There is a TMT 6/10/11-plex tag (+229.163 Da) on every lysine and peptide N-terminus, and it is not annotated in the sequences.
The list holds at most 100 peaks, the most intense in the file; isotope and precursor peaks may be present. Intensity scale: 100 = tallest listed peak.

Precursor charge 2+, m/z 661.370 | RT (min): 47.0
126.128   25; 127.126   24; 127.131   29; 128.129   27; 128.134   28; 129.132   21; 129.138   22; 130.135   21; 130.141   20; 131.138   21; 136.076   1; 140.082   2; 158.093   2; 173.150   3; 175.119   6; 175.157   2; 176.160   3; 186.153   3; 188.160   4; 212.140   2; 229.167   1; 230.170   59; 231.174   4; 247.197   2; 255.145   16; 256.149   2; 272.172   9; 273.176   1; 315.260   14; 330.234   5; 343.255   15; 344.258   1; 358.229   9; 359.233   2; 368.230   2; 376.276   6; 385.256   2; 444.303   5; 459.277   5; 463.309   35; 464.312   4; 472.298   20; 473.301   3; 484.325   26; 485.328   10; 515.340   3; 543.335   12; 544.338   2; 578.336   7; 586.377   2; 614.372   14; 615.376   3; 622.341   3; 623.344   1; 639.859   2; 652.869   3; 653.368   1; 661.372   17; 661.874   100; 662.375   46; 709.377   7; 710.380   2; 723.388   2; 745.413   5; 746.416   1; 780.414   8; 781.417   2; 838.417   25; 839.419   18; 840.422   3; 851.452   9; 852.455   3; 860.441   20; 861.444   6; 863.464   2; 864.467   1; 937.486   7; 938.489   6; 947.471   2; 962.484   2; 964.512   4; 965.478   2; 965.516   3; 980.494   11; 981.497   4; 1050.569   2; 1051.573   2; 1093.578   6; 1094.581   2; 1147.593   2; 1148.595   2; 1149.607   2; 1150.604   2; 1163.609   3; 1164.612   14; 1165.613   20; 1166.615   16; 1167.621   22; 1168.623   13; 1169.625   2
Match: QTYTDVLPR
Confidence in the match: 99%
Chemical formula: C56[13C]4H97N14[15N]O18; Calculated monoisotopic mass: 1320.7241 Da; Observed mass: 1320.725 Da
Ion assignments: 230.170 tag ion | 127.131 tag reporter | 128.134 tag reporter | 128.129 tag reporter | 484.325 y4 | 126.128 tag reporter | 838.417 b5 | 127.126 tag reporter | 129.138 tag reporter | 130.135 tag reporter | 131.138 tag reporter | 129.132 tag reporter | 130.141 tag reporter | 839.419 b5 iso1 | 661.372 precursor^2+ | 255.145 y2-NH3 | 485.328 y4 iso1 | 272.172 y2 | 358.229 b1 | 937.486 b6 | 175.119 y1 | 938.489 b6 iso1 | 330.234 a1 | 459.277 b2 | 964.512 y8 | 231.174 tag ion iso1 | 840.422 b5 iso2 | 622.341 b3 | 965.516 y8 iso1 | 385.256 y3 | 1051.573 b7 iso1 | 256.149 y2-NH3 iso1 | 1050.569 b7 | 158.093 y1-NH3 | 723.388 b4 | 368.230 y3-NH3 | 359.233 b1 iso1 | 863.464 y7 | 623.344 b3 iso1 | 273.176 y2 iso1 | 864.467 y7 iso1 | 136.076 imm. Y
Probably co-isolated: IEAAMDSK, charge 2, m/z 661.87; its peaks: 376.276 y1 | 463.309 y2 | 472.298 b2 | 543.335 b3 | 578.336 y3 | 614.372 b4 | 709.377 y4 | 745.413 b5 | 780.414 y5 | 851.452 y6 | 860.441 b6 | 947.471 b7 | 980.494 y7

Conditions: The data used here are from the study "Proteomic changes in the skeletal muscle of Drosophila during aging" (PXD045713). This one is from Drosophila melanogaster. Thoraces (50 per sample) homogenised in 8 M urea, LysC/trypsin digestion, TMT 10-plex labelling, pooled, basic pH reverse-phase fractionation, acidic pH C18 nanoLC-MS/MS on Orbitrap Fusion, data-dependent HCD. Sample details: run type: fraction series; strain: w1118; material: thorax (skeletal muscle), male; mixed conditions: age 1 week and 8 weeks; fraction: 15. The digest was prepared with trypsin. The instrument in this experiment was Orbitrap Fusion; ions were fragmented by HCD.